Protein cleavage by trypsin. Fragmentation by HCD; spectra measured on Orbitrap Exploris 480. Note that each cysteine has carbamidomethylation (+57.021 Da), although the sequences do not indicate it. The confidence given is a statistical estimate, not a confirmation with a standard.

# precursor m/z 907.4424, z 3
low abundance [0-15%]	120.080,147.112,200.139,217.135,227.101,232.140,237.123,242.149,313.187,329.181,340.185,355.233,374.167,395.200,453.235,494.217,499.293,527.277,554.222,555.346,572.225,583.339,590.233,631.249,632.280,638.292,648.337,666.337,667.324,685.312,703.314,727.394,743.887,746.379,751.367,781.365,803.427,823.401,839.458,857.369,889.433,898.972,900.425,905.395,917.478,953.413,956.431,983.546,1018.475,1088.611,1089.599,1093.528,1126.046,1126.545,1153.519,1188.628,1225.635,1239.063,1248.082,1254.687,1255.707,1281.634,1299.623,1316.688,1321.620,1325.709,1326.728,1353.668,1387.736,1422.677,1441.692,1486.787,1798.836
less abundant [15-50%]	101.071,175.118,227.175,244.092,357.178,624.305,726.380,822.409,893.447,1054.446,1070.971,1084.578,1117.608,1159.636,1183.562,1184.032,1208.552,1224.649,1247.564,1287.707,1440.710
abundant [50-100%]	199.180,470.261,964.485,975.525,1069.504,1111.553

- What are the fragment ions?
  imm(Q) at 101.071 | imm(F) at 120.080 | y(1) at 175.118 | a(2) at 199.180 | b(2) at 227.175 | internal-IPE at 340.185 | b(3) at 355.233 | internal-IQD at 357.178 | b(4)-NH3 at 453.235 | b(4) at 470.261 | a(5) at 555.346 | b(5) at 583.339 | y(5) at 666.337 | y(6) at 781.365 | y(8) at 953.413 | y(9) at 1054.446 | y(18)^2 at 1069.504 | y(19)^2 at 1126.046 | y(19)^2+i at 1126.545 | y(10) at 1153.519 | y(20)^2 at 1183.562 | y(21)-NH3^2 at 1239.063 | y(21)^2 at 1247.564 | y(11) at 1281.634 | b(12)-NH3 at 1422.677 | y(15) at 1798.836

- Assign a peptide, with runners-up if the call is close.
  IIQDIPEIIECDKVTGDDCFIAR
Est. probability: 99%
Probably mixed in: GSASASEIFAAAIQDYGR/2 at m/z 907.44, with y(2) at 232.140 | b(5) at 374.167 | y(3) at 395.200 | y(5) at 638.292 | y(6) at 751.367 | y(7) at 822.409 | y(8) at 893.447 | y(9) at 964.485 | y(10) at 1111.553 | y(12) at 1353.668 | y(13) at 1440.710